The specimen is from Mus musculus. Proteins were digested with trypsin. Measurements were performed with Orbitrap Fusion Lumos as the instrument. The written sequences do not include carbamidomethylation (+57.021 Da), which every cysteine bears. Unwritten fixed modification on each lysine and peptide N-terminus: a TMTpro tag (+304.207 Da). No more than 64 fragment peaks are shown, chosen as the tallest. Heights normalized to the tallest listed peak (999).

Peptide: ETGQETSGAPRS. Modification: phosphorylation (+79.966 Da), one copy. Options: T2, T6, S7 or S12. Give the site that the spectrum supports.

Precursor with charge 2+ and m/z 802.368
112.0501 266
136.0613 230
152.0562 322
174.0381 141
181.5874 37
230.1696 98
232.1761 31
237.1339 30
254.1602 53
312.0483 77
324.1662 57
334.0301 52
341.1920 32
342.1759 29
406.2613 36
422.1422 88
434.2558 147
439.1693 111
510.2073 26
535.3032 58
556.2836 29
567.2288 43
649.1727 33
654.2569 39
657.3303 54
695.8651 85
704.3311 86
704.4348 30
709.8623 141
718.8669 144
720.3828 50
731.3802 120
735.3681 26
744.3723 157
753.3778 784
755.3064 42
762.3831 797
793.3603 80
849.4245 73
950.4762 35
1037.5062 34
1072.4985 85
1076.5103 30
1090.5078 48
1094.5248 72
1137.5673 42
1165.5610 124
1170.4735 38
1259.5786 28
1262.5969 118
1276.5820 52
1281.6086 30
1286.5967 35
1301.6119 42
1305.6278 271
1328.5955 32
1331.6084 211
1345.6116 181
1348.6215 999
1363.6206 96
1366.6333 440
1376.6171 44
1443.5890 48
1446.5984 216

The residue carrying it is S12: ETGQETSGAPRS(+79.97). y3 at 439.1693, b11(2+) at 709.8623 and b9 at 1165.5610 can be explained by S12 but not by S7. Agreement with y3 at 439.1693, b11(2+) at 709.8623 and b9 at 1165.5610 is found for S12 but not for T6. The signal assigned to y3 at 439.1693, b11(2+) at 709.8623 and b9 at 1165.5610 is compatible with S12 and not with T2.

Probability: 99%
Marked peaks:
m/z 341.19: y3-98
m/z 406.26: a1
m/z 422.14: y3-17
m/z 434.26: b1
m/z 439.17: y3
m/z 510.21: y4
m/z 535.30: b2
m/z 556.28: y6-98
m/z 567.23: y5
m/z 654.26: y6
m/z 657.33: y7-98
m/z 709.86: b11(2+)
m/z 720.38: b4
m/z 753.38: p-98(2+)
m/z 755.31: y7
m/z 793.36: p-18(2+)
m/z 849.42: b5
m/z 950.48: b6
m/z 1037.51: b7
m/z 1072.50: y11-98
m/z 1076.51: b8-18
m/z 1094.52: b8
m/z 1137.57: a9
m/z 1165.56: b9
m/z 1170.47: y11